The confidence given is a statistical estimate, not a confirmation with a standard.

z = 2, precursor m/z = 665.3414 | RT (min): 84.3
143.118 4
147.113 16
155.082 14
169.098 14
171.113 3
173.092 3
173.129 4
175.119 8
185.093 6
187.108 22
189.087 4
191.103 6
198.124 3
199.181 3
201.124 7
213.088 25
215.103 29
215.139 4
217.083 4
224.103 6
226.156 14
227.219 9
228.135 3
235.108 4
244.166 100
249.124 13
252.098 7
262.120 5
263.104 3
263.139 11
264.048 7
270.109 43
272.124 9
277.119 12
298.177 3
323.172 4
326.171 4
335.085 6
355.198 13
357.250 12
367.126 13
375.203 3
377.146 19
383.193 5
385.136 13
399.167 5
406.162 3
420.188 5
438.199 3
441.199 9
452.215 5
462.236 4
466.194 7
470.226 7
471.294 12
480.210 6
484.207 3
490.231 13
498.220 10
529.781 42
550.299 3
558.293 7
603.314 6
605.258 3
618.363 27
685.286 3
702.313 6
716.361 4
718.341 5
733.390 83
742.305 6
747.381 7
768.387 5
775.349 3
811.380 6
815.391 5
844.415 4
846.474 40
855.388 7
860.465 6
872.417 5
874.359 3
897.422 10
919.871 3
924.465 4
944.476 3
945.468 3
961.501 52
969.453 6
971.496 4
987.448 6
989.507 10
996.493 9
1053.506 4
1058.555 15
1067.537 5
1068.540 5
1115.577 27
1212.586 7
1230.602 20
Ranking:
1. VDGPDIDFNLPK - 0.99
PTMs: none | Formula: C60H92N14O20 | Precursor mass error: +5.3 ppm | Bonds covered: 11 of 11 | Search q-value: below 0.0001 | From protein: AHNAK nucleoprotein (ahnak, F1QZ50) | Measured neutral mass: 1328.668 Da | Order taken from the database: none
Assignments:
ion	m/z
y2	244.166
y6	733.390
y8	961.501
internal DGP	270.109
y9(2+)	529.781
y7	846.474
b2	215.103
y10	1115.577
y5	618.363
internal PD	213.088
a2	187.108
y11	1230.602
internal DFN	377.146
y1	147.113
y9	1058.555
y2-18	226.156
internal GP	155.082
internal DGPD	385.136
internal IDFN	490.231
y3	357.250
y4	471.294
b3	272.124
internal PDID	441.199
y11-18	1212.586
b5-18	466.194
y10(2+)	558.293
internal PD-28	185.093
internal PDIDFN	702.313
internal FN	262.120
internal GPDI	383.193
internal PDI	326.171
y6-17	716.361
internal DF-28	235.108
b5	484.207
y8-17	944.476
internal NL	228.135
internal DF	263.104
internal FNL	375.203

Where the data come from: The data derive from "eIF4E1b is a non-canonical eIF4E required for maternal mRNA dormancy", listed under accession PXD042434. Sample from Danio rerio. Peptides were produced with trypsin as the protease. How were the ions fragmented? By HCD.